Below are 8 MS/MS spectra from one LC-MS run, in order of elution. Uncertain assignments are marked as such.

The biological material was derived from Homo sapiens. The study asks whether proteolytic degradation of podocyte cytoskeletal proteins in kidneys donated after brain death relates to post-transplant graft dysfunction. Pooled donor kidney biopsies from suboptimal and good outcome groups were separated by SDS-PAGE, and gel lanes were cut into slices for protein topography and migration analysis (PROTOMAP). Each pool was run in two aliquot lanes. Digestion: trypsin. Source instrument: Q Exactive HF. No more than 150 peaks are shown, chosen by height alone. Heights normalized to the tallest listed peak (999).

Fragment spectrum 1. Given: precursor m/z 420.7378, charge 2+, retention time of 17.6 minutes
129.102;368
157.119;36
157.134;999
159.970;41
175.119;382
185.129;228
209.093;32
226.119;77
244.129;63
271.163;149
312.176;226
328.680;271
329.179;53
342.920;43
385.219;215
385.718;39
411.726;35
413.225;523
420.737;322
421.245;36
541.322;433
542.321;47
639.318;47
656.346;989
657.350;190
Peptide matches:
* ALDKTHR 99%
Molecular formula: C35H61N13O11
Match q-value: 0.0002
Residues whose order the peaks leave open: none
Assignments: [(175.119, "y1 +R"), (312.176, "y2 +H"), (413.225, "y3 +T"), (541.322, "y4 +K"), (271.163, "y4++"), (656.346, "y5 +D"), (328.680, "y5++"), (385.219, "y6++ +L"), (185.129, "b2 +AL"), (639.318, "y5-NH3"), (157.134, "a2"), (411.726, "prec-H2O++"), (420.737, "prec++"), (244.129, "internal-DK"), (329.179, "y5++ isotope"), (385.718, "y6++ isotope"), (542.321, "y4 isotope"), (657.350, "y5 isotope")]

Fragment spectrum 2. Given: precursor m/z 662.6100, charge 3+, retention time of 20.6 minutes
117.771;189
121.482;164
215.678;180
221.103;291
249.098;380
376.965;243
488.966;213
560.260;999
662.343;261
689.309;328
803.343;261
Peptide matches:
* (-17.03)-QHNSC(+57.02)TTENKNEPC(+57.02)GAR 90%
Molecular formula: C76H120N28O31S2
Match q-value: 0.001
Residues whose order the peaks leave open: Q1-H2, N3-K10, P13-R17
Assignments: [(560.260, "y5"), (689.309, "y6 +E"), (803.343, "y7 +N"), (249.098, "b2 +(-17.03)-QH"), (221.103, "a2")]

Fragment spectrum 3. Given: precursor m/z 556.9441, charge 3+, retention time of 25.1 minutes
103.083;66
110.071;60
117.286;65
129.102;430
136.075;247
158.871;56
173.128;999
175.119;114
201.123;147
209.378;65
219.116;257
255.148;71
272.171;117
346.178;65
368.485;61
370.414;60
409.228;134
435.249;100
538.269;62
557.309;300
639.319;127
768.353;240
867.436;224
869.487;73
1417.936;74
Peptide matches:
* SLEEKNESLTEHPR 90%
Molecular formula: C69H113N21O27
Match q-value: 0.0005
Residues whose order the peaks leave open: S1-L2, E3-L9
Assignments: [(175.119, "y1 +R"), (272.171, "y2 +P"), (409.228, "y3 +H"), (538.269, "y4 +E"), (639.319, "y5 +T"), (201.123, "b2 +SL"), (255.148, "y2-NH3"), (173.128, "a2"), (110.071, "Imm-H")]

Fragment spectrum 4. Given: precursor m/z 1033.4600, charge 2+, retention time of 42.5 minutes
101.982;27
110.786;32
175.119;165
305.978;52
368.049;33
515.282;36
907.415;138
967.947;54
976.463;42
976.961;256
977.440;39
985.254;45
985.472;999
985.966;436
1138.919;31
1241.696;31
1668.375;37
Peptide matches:
* EMFEVTGLHDVDQGWM(+15.99)R 55%
* something else 45%
Assignments: [(175.119, "y1 +R"), (907.415, "b8")]

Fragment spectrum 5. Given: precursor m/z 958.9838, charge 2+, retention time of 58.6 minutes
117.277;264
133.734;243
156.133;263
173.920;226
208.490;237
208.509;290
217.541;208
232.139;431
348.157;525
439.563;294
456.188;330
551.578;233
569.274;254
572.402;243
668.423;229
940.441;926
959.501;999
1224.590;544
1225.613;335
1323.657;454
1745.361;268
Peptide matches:
* M(+15.99)SIFVVGINPEGPAAADGR 90%
Molecular formula: C83H133N23O27S
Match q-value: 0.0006
Residues whose order the peaks leave open: M1-I3, F4-V5, G7-N9, P10-D17, G18-R19
Assignments: [(232.139, "y2 +GR"), (940.441, "y10"), (1224.590, "y13 +GIN"), (1323.657, "y14 +V"), (348.157, "b3 +M(+15.99)SI")]

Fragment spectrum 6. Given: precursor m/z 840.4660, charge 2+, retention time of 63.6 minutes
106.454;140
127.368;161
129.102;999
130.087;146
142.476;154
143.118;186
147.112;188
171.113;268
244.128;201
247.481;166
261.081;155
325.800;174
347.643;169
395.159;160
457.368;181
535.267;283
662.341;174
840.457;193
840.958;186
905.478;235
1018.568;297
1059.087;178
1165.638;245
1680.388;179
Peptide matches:
* AVTDKFLSAIVSSVDK 90%
Molecular formula: C75H126N18O25
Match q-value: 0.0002
Residues whose order the peaks leave open: A1-V2, T3-K5, S8-V11, S12-D15
Assignments: [(147.112, "y1 +K"), (535.267, "y5"), (905.478, "y9"), (1018.568, "y10 +L"), (1165.638, "y11 +F"), (171.113, "b2 +AV"), (662.341, "b6"), (129.102, "y1-H2O"), (130.087, "y1-NH3"), (244.128, "y2-H2O"), (143.118, "a2"), (840.457, "prec++"), (840.958, "prec++ isotope")]

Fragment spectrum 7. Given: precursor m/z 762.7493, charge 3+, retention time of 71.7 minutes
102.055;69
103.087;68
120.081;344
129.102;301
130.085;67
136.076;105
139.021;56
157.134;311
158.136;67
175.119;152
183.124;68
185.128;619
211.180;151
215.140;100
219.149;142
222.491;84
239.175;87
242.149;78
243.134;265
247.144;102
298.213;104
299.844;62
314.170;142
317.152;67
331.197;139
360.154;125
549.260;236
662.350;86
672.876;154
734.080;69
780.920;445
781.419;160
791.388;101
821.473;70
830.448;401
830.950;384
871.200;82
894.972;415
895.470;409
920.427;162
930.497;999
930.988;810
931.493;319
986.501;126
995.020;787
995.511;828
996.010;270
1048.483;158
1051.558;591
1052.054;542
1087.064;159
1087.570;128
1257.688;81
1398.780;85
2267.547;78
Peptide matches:
* LALEAEVSELRAELSSLQTAR 90%
Molecular formula: C97H168N28O35
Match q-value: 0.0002
Residues whose order the peaks leave open: S8-E9, L10-A20
Assignments: [(175.119, "y1 +R"), (672.876, "y12++"), (780.920, "y14++ +SE"), (830.448, "y15++ +V"), (894.972, "y16++ +E"), (930.497, "y17++ +A"), (995.020, "y18++ +E"), (1051.558, "y19++ +L"), (1087.064, "y20++ +A"), (185.128, "b2 +LA"), (298.213, "b3 +L"), (986.501, "y18-NH3++"), (157.134, "a2"), (215.140, "internal-LE-CO"), (242.149, "internal-LQ"), (243.134, "internal-LE"), (314.170, "internal-ALE"), (102.055, "Imm-E"), (158.136, "a2 isotope"), (781.419, "y14++ isotope"), (830.950, "y15++ isotope"), (895.470, "y16++ isotope"), (1052.054, "y19++ isotope"), (1087.570, "y20++ isotope")]

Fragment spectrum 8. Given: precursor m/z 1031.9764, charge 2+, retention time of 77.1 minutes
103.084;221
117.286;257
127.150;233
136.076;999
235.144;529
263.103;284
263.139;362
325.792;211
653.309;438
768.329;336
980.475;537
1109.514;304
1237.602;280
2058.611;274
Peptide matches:
* VYFDETAQEIVDEFAMR 90%
Molecular formula: C92H135N21O31S
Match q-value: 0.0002
Residues whose order the peaks leave open: V1-Y2, F3-A7, I10-V11, E13-R17
Assignments: [(653.309, "y5"), (768.329, "y6 +D"), (980.475, "y8 +IV"), (1109.514, "y9 +E"), (1237.602, "y10 +Q"), (263.139, "b2 +VY"), (235.144, "a2"), (263.103, "internal-FD"), (136.076, "Imm-Y")]